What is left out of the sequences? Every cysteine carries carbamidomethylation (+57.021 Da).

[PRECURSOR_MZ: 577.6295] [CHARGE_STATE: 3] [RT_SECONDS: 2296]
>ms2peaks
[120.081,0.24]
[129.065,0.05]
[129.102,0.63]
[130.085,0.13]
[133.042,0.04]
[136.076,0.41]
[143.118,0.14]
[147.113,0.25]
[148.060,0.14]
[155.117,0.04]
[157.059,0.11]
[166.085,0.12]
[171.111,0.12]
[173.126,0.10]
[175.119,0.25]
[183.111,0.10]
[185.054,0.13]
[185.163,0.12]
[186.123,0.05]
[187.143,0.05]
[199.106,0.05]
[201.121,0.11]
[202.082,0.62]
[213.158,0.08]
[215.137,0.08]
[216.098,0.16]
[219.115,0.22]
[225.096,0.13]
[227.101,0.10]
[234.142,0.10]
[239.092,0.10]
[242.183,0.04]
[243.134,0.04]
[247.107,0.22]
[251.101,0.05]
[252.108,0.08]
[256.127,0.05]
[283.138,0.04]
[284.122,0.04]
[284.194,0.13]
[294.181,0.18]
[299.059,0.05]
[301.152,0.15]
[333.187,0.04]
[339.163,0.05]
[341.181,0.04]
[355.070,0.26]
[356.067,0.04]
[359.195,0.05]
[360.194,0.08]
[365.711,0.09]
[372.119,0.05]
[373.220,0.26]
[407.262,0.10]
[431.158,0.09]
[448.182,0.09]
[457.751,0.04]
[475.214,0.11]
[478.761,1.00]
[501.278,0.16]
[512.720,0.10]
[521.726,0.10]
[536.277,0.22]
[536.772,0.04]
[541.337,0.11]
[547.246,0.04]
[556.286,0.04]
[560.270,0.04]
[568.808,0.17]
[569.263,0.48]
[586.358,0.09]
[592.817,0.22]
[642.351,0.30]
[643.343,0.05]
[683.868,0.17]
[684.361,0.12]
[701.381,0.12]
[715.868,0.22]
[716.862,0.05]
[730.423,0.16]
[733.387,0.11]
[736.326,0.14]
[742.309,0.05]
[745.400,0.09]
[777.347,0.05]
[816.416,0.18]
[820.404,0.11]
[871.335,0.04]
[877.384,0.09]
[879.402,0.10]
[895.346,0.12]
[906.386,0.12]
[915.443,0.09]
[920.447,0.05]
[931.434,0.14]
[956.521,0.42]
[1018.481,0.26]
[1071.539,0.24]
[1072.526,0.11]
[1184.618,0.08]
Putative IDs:
1. SNVM(ox)VIDPETKQPTR (near certain, 99%)
PTMs: oxidation on M4
Molecular formula: C72H123N21O26S
Calculated mass: 1729.8669 Da
Measured neutral mass: 1729.867 Da
Peak labels: 478.761 is y8++, 202.082 is b2, 956.521 is y8, 642.351 is y11++, 373.220 is y3, 175.119 is y1, 1071.539 is y9, 592.817 is y10++, 536.277 is y9++, 715.868 is y12++, 683.868 is y12-CH4SO++, 730.423 is y6, 501.278 is y4, 301.152 is b3, 185.054 is b2-NH3, 448.182 is b4, 431.158 is b4-NH3, 365.711 is y6++, 360.194 is int(M(ox)VI), 1184.618 is y10, 283.138 is b3-H2O, 284.122 is b3-NH3, 547.246 is b5

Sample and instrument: The enzyme used for digestion was trypsin.